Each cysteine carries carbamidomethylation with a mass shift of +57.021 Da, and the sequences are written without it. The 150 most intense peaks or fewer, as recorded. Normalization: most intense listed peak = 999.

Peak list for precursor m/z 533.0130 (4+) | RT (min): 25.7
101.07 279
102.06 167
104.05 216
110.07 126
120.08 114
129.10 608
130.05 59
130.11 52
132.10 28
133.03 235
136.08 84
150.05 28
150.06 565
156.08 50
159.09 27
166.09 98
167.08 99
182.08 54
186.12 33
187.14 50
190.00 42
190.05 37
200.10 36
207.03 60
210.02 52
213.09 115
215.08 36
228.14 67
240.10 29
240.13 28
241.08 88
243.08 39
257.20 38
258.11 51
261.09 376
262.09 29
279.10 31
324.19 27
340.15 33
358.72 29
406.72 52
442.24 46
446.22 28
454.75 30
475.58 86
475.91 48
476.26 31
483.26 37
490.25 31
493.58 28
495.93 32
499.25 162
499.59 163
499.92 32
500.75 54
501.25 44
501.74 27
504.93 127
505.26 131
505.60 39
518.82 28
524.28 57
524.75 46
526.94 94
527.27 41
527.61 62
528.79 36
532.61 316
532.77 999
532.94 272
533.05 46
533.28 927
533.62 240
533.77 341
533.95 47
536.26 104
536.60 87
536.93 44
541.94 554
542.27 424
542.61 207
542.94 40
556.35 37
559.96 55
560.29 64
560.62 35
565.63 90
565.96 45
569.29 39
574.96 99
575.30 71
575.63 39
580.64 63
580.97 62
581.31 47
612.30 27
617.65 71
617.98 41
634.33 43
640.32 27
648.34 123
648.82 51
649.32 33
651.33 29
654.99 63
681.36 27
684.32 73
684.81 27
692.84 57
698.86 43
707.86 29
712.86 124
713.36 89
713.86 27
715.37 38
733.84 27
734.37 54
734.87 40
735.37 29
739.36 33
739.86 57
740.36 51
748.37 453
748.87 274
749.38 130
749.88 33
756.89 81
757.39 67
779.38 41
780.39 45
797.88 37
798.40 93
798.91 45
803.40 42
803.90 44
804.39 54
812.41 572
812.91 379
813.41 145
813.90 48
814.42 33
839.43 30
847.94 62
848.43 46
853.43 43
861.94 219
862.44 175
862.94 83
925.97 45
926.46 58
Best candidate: KKALDEETRSHEAQVQEM 99%
PTMs: none; Elemental formula: C87H145N27O33S; Calculated mass: 2128.0219 Da; Intensity explained: 50%; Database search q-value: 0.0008; Protein match: Myosin-11 (MYH11, P35749); Protein's organism: Homo sapiens; Specificity: one end was not made by the enzyme; Order not fixed by the main ion series: A3-D5, T8-H11
Peaks accounted for: 150.06 (y1), 279.10 (y2), 257.20 (b2), 129.10 (b2(2+)), 556.35 (b5), 186.12 (b5(3+)), 814.42 (b7), 648.34 (b11(2+)), 712.86 (b12(2+)), 475.58 (b12(3+)), 748.37 (b13(2+)), 499.25 (b13(3+)), 812.41 (b14(2+)), 541.94 (b14(3+)), 861.94 (b15(2+)), 574.96 (b15(3+)), 925.97 (b16(2+)), 617.65 (b16(3+)), 261.09 (y2-18), 739.36 (b13-18(2+)), 739.86 (b13-17(2+)), 803.40 (b14-18(2+)), 853.43 (b15-17(2+)), 200.10 (int. AQ), 228.14 (int. QV), 240.10 (int. QE-18), 258.11 (int. QE), 101.07 (Imm-Q), 102.06 (Imm-E), 104.05 (Imm-M), 110.07 (Imm-H), 262.09 (y2-18 13C), 475.91 (b12(3+) 13C), 499.59 (b13(3+) 13C), 499.92 (b13(3+) 13C2), 542.27 (b14(3+) 13C), 542.61 (b14(3+) 13C2), 542.94 (b14(3+) 13C3), 575.30 (b15(3+) 13C), 575.63 (b15(3+) 13C2), 617.98 (b16(3+) 13C), 713.36 (b12(2+) 13C), 713.86 (b12(2+) 13C2), 740.36 (b13-17(2+) 13C), 748.87 (b13(2+) 13C), 749.38 (b13(2+) 13C2), 749.88 (b13(2+) 13C3), 803.90 (b14-18(2+) 13C), 804.39 (b14-18(2+) 13C2), 812.91 (b14(2+) 13C), 813.41 (b14(2+) 13C2), 862.44 (b15(2+) 13C), 862.94 (b15(2+) 13C2)

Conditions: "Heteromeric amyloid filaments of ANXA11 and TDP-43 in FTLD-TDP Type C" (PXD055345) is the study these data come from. Species sampled: Homo sapiens. Recorded for this sample: material: prefrontal cortex, sarkosyl-insoluble filament extract; clinical group: FTLD-TDP type C; extract: sarkosyl-insoluble, chymotrypsin digest; fraction: 2. Digestion: chymotrypsin. For these measurements the instrument was Q Exactive Plus and fragmentation was done by HCD.